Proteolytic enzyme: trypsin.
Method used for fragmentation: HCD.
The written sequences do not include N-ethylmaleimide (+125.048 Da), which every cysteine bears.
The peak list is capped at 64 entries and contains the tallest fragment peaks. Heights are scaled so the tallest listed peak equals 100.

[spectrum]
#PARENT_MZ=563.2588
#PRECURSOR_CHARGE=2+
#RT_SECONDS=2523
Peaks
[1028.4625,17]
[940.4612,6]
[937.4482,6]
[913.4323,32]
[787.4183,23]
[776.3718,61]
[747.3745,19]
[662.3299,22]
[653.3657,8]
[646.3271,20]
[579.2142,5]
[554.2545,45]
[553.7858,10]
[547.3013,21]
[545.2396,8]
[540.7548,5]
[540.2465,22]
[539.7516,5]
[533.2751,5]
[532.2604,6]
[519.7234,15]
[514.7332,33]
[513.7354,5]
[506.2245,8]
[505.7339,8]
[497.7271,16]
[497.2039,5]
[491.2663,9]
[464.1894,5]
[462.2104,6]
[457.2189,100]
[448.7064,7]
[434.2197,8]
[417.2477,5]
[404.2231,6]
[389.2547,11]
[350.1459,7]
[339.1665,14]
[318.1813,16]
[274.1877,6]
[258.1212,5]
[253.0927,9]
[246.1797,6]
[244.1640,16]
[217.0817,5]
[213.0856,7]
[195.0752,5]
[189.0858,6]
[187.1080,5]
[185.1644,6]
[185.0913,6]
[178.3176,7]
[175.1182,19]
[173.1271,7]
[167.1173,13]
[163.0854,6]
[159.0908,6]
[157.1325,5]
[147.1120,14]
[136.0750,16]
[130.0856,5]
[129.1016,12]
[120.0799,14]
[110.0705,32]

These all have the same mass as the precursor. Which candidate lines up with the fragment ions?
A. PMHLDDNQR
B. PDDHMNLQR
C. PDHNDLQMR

C. Series b and y, matched ions: 3 for A, 6 for B and 13 for C.

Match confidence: 99%
Matched peaks: {"110.0705": "immonium H", "175.1182": "y1", "185.0913": "a2", "195.0752": "b2-18", "213.0856": "b2", "253.0927": "int DH", "350.1459": "b3", "434.2197": "y3", "448.7064": "y7-17^2+", "457.2189": "y7^2+", "464.1894": "b4", "506.2245": "y8-17^2+", "514.7332": "y8^2+", "547.3013": "y4", "554.2545": "prec-18^2+", "579.2142": "b5", "662.3299": "y5", "776.3718": "y6", "913.4323": "y7", "1028.4625": "y8"}